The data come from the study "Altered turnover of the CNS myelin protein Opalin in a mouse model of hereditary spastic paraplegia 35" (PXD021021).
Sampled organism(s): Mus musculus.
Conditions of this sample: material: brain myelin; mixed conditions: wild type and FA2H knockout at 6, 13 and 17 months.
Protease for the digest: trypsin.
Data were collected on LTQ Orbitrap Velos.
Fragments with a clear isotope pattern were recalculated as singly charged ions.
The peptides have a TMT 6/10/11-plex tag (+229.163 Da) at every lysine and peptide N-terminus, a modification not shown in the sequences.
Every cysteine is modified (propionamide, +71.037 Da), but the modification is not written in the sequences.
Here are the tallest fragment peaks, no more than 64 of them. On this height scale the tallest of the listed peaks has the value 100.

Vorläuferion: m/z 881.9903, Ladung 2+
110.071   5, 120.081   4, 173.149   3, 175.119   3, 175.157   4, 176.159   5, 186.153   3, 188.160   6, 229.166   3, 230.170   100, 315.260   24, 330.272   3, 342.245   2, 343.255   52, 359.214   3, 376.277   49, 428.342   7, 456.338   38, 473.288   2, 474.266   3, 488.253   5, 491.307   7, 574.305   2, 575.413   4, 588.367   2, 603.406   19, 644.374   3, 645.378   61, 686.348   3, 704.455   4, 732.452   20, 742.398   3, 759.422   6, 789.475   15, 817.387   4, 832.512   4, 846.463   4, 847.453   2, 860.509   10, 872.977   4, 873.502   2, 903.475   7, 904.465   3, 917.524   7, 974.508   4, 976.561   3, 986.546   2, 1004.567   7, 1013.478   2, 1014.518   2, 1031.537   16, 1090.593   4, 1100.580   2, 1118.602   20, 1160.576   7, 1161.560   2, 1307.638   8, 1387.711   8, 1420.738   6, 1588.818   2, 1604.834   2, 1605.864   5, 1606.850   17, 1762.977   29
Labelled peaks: 230.170 = cleaved tag, 645.378 = y4+, 343.255 = b1+, 376.277 = y1+, 456.338 = b2+, 1762.977 = precursor+, 315.260 = a1+, 1118.602 = b9+, 732.452 = b4+, 603.406 = b3+, 1031.537 = y9+, 789.475 = b5+, 860.509 = b6+, 1307.638 = y11+, 1387.711 = b12+, 903.475 = y7+, 1160.576 = y10+, 1004.567 = b8+, 917.524 = b7+, 491.307 = y2+, 428.342 = a2+, 1420.738 = y12+, 759.422 = y5+, 974.508 = y8+, 832.512 = a6+, 704.455 = a4+, 872.977 = precursor-H2O++, 846.463 = y6+, 120.081 = F immonium, 575.413 = a3+, 742.398 = y5-NH3+, 1014.518 = y9-NH3+, 1100.580 = b9-H2O+, 986.546 = b8-H2O+, 473.288 = y2-H2O+
Call: LLFEGAGSNPGDK
Chance of being right: 99%
Modifications: only the fixed ones
Calculated mass: 1761.9667 Da
Precursor mass error: -0.4 ppm
Explained intensity: 84%
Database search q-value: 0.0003
Precursor neutral mass: 1761.966 Da
Order taken from the database: P10-G11